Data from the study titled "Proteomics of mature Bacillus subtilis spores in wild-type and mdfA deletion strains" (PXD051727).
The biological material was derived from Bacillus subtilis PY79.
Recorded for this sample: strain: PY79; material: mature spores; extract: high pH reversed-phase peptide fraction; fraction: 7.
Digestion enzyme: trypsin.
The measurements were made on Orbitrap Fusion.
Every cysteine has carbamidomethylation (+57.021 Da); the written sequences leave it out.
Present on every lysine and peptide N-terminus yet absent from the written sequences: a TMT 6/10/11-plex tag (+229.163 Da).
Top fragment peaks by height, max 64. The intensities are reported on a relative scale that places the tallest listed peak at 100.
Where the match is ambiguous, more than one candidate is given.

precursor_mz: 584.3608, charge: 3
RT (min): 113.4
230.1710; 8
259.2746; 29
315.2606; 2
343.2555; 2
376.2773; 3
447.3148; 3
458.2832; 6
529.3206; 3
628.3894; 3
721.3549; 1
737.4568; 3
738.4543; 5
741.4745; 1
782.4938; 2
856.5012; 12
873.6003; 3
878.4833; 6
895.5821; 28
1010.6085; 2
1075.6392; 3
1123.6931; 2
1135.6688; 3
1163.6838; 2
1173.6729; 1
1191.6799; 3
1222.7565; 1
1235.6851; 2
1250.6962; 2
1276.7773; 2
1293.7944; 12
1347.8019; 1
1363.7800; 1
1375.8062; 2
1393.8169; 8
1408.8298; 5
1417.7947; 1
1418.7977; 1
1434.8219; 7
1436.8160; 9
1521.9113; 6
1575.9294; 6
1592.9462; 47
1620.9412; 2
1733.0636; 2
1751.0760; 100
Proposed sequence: LDAVLDILSIAK with a sodium ion in place of a proton (+21.982 Da) (unlocalised)
Probability: 0.45
Other possibilities: LDAVLDIISIAK plus a sodium ion in place of a proton (+21.982 Da), site not determined (0.45)
The sequence fits with Ile and with Leu.
Ion assignments under the best match:
  230.1710 tag ion
  315.2606 a1+
  343.2555 b1+
  376.2773 y1+
  447.3148 y2+
  458.2832 b2+
  529.3206 b3+
  628.3894 b4+
  741.4745 b5+
  873.6003 y6+
  878.4833 b6+
  1010.6085 y7+
  1123.6931 y8+
  1163.6838 a9+
  1173.6729 b9-H2O+
  1191.6799 b9+
  1222.7565 y9+
  1276.7773 y10-NH3+
  1293.7944 y10+
  1375.8062 b11+
  1408.8298 y11+
  1751.0760 precursor+